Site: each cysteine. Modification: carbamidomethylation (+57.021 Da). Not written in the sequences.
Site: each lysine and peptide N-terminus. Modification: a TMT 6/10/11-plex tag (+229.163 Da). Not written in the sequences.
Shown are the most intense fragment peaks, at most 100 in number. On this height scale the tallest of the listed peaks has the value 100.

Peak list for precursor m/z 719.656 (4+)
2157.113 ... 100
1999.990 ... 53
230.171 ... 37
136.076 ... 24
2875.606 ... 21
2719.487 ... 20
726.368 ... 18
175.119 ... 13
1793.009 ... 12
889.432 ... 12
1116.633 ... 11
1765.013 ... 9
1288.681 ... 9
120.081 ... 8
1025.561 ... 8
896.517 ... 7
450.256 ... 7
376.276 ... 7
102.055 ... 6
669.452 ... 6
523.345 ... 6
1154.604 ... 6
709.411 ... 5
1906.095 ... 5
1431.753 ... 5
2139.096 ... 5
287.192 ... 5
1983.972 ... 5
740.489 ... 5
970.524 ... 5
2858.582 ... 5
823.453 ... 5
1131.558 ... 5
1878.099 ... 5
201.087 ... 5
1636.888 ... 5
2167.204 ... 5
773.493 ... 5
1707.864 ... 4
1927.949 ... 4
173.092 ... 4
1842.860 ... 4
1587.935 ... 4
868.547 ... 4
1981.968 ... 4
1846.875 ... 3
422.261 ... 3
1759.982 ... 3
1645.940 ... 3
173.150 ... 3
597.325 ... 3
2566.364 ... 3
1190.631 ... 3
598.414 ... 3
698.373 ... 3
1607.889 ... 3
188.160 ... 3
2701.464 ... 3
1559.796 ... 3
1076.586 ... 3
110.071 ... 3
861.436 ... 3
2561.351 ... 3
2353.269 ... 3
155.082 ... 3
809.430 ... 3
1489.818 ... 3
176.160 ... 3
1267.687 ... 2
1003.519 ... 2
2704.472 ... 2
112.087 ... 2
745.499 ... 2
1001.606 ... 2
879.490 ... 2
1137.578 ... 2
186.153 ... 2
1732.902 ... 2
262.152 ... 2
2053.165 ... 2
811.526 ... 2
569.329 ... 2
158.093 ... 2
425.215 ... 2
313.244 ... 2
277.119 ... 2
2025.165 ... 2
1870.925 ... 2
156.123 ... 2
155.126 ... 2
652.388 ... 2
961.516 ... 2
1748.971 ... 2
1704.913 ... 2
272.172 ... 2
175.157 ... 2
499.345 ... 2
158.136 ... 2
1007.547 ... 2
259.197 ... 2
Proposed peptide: GKEVEDGDKFIFNGEFK
Certainty: 99%
Alternative assignments: nothing close
Mods: only the fixed ones
Chemical formula: C121[13C]16H211N25[15N]4O37
Calculated mass: 2874.5939 Da
Share of listed intensity explained: 30%
Annotated peaks: 376.276 [y1], 523.345 [y2], 652.388 [y3], 709.411 [y4], 823.453 [y5], 970.524 [y6], 1587.935 [y9], 1759.982 [y11], 287.192 [b1], 773.493 [b3], 1001.606 [b5], 1116.633 [b6], 1288.681 [b8], 1645.940 [b9], 1793.009 [b10], 1906.095 [b11], 2053.165 [b12], 2167.204 [b13], 2353.269 [b15], 259.197 [a1], 745.499 [a3], 1765.013 [a10], 1878.099 [a11], 2025.165 [a12], 2875.606 [parent], 102.055 [imm. E], 120.081 [imm. F], 230.171 [cleaved tag]

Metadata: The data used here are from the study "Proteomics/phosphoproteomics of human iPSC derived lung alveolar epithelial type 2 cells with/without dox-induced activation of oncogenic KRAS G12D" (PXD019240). The origin of the sample is Homo sapiens. Conditions of this sample: strain: iPSC line with NKX2-1 GFP and SFTPC tdTomato reporters; material: iPSC-derived alveolar epithelial type 2 cells; genotype: doxycycline-inducible KRAS G12D in AAVS1; extract: whole proteome; tmt mix: doxycycline vs vehicle. Protease for the digest: trypsin. Spectra from Q Exactive HF-X. Fragment peaks have been charge-reduced to 1+ wherever their charge could be determined.